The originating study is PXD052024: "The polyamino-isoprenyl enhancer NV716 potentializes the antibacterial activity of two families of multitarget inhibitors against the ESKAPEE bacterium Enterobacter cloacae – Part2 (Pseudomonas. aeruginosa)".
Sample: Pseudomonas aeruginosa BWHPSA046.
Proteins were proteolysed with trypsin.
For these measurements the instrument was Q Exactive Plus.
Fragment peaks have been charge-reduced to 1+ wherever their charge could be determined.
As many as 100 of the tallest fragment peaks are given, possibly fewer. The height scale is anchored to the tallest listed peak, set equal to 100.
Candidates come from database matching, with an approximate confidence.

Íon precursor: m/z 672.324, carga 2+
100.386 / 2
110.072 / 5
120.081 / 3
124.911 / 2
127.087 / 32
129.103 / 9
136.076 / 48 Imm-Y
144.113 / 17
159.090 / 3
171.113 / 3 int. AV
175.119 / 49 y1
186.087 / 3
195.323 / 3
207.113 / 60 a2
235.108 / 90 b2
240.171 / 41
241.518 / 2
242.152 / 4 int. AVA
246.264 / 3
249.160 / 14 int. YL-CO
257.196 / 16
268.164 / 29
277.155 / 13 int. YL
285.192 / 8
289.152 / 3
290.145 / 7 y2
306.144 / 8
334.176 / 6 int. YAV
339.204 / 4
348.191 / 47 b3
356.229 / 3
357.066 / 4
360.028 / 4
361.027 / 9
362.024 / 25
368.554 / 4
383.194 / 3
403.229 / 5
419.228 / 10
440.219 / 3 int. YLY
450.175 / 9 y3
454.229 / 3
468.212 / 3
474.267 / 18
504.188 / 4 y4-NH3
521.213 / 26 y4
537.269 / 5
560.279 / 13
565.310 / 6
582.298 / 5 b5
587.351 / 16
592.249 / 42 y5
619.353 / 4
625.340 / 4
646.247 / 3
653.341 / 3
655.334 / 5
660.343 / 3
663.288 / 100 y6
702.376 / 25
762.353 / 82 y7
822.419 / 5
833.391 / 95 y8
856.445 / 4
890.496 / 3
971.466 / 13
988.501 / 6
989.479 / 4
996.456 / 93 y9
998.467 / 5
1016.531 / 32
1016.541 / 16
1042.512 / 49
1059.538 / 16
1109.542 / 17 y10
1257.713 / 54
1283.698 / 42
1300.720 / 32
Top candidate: AYLYAVAAAC[Carbamidomethyl]DR
Certainty: near certain
Monoisotopic mass: 1342.6340 Da
Bonds covered: 10 of 11
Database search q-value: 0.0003